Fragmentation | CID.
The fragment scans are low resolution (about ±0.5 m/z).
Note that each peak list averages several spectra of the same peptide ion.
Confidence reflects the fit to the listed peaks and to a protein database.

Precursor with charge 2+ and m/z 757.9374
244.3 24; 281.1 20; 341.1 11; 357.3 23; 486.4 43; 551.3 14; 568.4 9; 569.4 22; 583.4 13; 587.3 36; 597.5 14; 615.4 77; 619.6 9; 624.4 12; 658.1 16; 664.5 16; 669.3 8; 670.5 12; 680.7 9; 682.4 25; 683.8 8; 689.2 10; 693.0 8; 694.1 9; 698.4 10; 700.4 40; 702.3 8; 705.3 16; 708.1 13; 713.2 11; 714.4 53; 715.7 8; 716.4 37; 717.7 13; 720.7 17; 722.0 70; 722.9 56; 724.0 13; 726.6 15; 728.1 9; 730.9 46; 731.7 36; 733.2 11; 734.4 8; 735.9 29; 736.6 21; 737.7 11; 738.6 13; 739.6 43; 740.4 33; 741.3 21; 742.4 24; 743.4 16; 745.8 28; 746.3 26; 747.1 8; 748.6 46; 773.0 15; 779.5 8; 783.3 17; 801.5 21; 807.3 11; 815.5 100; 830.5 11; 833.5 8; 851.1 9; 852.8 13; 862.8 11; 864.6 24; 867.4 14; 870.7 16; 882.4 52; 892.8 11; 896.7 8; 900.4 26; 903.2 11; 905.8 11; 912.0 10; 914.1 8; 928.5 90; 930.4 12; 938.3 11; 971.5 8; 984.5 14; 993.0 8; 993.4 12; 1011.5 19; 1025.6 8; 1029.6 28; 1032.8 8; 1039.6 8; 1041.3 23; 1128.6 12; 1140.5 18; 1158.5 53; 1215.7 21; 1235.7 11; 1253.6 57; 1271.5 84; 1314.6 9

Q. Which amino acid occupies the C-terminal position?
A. Lysine, i.e. K.

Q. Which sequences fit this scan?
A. SLVSSLITVEELPK, confident, 99%

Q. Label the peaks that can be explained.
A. 244.3 y2; 357.3 y3; 486.4 y4; 569.4 b6-H2O; 587.3 b6; 615.4 y5; 658.1 y12 2+; 682.4 b7-H2O; 700.4 b7; 714.4 y6; 748.6 prec-H2O 2+; 801.5 b8; 815.5 y7; 900.4 b9; 928.5 y8; 1011.5 b10-H2O; 1029.6 b10; 1128.6 y10; 1140.5 b11-H2O; 1158.5 b11; 1215.7 y11; 1253.6 b12-H2O; 1271.5 b12; 1314.6 y12